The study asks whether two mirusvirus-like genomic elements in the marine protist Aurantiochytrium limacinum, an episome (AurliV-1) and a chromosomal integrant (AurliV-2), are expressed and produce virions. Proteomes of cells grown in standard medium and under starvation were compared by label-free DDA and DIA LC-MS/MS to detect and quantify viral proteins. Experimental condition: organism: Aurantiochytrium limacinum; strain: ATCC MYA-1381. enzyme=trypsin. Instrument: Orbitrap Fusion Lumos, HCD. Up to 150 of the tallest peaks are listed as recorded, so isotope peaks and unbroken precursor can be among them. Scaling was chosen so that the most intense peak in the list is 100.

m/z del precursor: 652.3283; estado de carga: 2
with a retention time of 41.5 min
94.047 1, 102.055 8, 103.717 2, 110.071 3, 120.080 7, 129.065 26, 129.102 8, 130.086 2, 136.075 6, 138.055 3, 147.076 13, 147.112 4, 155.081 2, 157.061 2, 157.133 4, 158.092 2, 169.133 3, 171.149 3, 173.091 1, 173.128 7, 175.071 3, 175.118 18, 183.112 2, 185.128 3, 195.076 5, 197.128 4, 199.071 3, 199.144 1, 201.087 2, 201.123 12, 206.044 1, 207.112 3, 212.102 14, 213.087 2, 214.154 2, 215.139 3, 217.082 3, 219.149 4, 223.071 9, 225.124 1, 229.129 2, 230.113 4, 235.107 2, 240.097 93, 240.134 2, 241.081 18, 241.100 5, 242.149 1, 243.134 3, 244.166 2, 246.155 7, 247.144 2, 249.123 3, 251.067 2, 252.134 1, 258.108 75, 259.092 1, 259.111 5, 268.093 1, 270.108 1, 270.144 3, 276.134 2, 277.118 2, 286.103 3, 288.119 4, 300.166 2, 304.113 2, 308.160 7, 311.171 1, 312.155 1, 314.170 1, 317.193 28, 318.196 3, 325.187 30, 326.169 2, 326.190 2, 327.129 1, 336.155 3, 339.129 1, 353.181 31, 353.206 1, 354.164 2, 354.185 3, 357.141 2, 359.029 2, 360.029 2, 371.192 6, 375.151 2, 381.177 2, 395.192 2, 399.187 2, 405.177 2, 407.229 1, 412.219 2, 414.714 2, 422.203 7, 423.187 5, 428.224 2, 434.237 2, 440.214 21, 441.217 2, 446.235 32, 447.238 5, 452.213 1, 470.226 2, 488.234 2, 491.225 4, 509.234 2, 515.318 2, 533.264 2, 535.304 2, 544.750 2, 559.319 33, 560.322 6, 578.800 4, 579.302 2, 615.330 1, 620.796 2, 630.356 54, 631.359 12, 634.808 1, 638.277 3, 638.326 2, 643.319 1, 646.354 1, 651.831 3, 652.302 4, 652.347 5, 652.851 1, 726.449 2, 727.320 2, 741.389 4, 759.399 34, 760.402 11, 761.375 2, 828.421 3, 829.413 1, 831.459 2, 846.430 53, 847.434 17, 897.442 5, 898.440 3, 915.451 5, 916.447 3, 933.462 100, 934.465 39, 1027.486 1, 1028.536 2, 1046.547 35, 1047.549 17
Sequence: EQISSEALEAAR (uncertain); else EQLSSEALEAAR (uncertain)
Neutral mass: 1302.642 Da
What each peak is, taking the likeliest candidate: a1 102.055, int(SS-CO) 147.076, int(SS-H2O) 157.061, int(AL-CO) 157.133, y1-NH3 158.092, int(EA-CO) 173.091, int(IS-CO) 173.128, int(SS) 175.071, y1 175.118, int(IS-H2O) 183.112, int(AL) 185.128, int(SE-H2O) 199.071, int(EA) 201.087, int(IS) 201.123, int(QI-CO) 214.154, int(LE-CO) 215.139, int(SE) 217.082, int(LE-H2O) 225.124, y2-NH3 229.129, a2 230.113, b2-H2O 240.097, b2-NH3 241.081, b2-H2O 13C 241.100, int(QI) 242.149, int(LE) 243.134, y2 246.155, b2 258.108, b2 13C 259.111, int(SEA-H2O) 270.108, int(SSE-H2O) 286.103, int(SEA) 288.119, y3-NH3 300.166, int(SSE) 304.113, int(EAL) 314.170, y3 317.193, y3 13C 318.196, b3-H2O 353.181, b3-NH3 354.164, b3-H2O 13C 354.185, b3 371.192, int(SSEA) 375.151, y8-H2O++ 414.714, y4-H2O 428.224, b4-H2O 440.214, b4-H2O 13C 441.217, y4 446.235, y4 13C 447.238, y5 559.319, y5 13C 560.322, y11-H2O++ 578.800, y11-H2O++ 13C 579.302, y6 630.356, y6 13C 631.359, parent-H2O++ 643.319, b7-H2O 727.320, y7-H2O 741.389, y7 759.399, y7 13C 760.402, y8-H2O 828.421, y8 846.430, y8 13C 847.434, y9-H2O 915.451, y9-H2O 13C 916.447, y9 933.462, y9 13C 934.465, y10-H2O 1028.536, y10 1046.547, y10 13C 1047.549